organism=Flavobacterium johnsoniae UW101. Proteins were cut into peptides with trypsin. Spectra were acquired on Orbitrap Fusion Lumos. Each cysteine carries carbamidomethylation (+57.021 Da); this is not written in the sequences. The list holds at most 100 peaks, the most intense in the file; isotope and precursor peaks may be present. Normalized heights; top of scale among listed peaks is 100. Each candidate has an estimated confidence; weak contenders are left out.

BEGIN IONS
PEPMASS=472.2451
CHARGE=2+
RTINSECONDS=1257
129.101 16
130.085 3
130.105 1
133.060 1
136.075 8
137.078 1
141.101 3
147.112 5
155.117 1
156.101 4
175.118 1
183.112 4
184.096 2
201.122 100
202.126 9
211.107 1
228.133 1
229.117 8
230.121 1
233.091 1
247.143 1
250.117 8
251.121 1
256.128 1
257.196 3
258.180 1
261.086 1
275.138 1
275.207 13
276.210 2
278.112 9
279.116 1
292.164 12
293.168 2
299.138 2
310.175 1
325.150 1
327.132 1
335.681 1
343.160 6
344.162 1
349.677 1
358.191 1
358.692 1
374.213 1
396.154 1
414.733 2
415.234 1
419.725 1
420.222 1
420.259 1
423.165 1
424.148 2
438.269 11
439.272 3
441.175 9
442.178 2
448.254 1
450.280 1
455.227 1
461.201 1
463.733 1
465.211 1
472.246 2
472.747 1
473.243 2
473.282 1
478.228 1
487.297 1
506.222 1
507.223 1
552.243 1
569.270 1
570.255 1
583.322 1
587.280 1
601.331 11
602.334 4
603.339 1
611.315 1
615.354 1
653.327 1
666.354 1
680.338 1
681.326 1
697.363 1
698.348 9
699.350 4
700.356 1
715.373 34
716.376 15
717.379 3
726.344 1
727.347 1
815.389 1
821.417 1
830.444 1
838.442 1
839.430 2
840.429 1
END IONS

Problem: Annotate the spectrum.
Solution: 201.122 (a2); 715.373 (y5); 129.101 (y1-H2O); 716.376 (y5 13C); 275.207 (y2); 292.164 (int YK); 601.331 (y4); 438.269 (y3); 441.175 (int NYY); 278.112 (int NY); 698.348 (y5-NH3); 202.126 (a2 13C); 229.117 (b2); 250.117 (int NY-CO); 136.075 (imm(Y)); 343.160 (b3); 147.112 (y1); 699.350 (y5-NH3 13C); 602.334 (y4 13C); 130.085 (y1-NH3); 439.272 (y3 13C); 257.196 (y2-H2O); 717.379 (y5 13C2); 472.246 (precursor²⁺); 414.733 (y6²⁺); 442.178 (int NYY 13C); 293.168 (int YK 13C); 276.210 (y2 13C); 299.138 (int YY-CO); 358.191 (y5²⁺); 472.747 (precursor²⁺ 13C); 506.222 (b4); 279.116 (int NY 13C); 228.133 (int IN); 327.132 (int YY); 349.677 (y5-NH3²⁺); 455.227 (int YYK); 344.162 (b3 13C); 130.105 (y1-H2O 13C); 251.121 (int NY-CO 13C); 258.180 (y2-NH3); 415.234 (y6²⁺ 13C); 358.692 (y5²⁺ 13C); 507.223 (b4 13C); 478.228 (a4); 137.078 (imm(Y) 13C); 230.121 (b2 13C); 700.356 (y5-NH3 13C2); 463.733 (precursor-NH3²⁺); 603.339 (y4 13C2); 569.270 (int NYYK); 211.107 (b2-H2O); 325.150 (b3-H2O); 583.322 (y4-H2O); 420.259 (y3-H2O)

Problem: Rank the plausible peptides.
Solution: {"DINYYKK": "almost certain, 99%"}